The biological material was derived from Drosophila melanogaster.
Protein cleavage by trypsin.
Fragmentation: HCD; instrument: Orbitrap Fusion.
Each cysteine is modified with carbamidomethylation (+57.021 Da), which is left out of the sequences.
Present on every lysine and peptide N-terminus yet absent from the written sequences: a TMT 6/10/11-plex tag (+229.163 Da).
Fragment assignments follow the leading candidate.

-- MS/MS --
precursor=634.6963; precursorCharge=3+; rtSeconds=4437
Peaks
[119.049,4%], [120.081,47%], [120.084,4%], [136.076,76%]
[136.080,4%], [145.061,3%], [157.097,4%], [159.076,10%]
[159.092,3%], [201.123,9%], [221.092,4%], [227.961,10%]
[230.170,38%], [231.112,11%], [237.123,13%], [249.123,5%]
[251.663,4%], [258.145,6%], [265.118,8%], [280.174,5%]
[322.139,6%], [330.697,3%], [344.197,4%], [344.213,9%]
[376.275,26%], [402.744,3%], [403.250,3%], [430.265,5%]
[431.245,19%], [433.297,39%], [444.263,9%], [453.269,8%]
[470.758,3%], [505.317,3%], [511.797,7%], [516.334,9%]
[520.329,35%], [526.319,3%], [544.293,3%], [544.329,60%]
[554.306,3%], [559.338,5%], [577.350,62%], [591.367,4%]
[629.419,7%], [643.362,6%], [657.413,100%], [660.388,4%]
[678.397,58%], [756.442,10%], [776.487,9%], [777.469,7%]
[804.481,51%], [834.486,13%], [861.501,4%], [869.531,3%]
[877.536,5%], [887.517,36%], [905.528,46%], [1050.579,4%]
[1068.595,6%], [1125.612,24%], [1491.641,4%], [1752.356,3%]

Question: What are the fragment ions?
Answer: 376.275 (y1); 433.297 (y2); 520.329 (y3); 577.350 (y4); 678.397 (y5); 777.469 (y6); 834.486 (y7); 344.213 (b1); 431.245 (b2); 544.329 (b3); 657.413 (b4); 804.481 (b5); 905.528 (b6); 1068.595 (b7); 1125.612 (b8); 251.663 (y3-H2O^2+); 559.338 (y4-H2O); 280.174 (y4-H2O^2+); 660.388 (y5-H2O); 330.697 (y5-H2O^2+); 526.319 (b3-H2O); 887.517 (b6-H2O); 1050.579 (b7-H2O); 403.250 (a2); 516.334 (a3); 629.419 (a4); 776.487 (a5); 877.536 (a6); 145.061 (internal GS); 157.097 (internal GV); 159.076 (internal TG); 201.123 (internal SL); 221.092 (internal YG); 231.112 (internal FT-H2O); 237.123 (internal TY-CO); 249.123 (internal FT); 258.145 (internal GVT); 265.118 (internal TY); 322.139 (internal TYG); 120.081 (immonium F); 136.076 (immonium Y); 230.170 (cleaved tag)

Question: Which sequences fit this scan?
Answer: NSLLFTYGVTGSGK
Confidence in the match: confident

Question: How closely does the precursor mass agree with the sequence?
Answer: The computed m/z is 634.6961; the error is therefore +0.3 ppm.

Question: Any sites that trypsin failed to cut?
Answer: Zero.

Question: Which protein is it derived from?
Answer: Kinesin-like protein (pav, Q8SXT9), residues 119 to 132.

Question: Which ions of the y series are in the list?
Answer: y1, y2, y3, y4, y5, y6 and y7.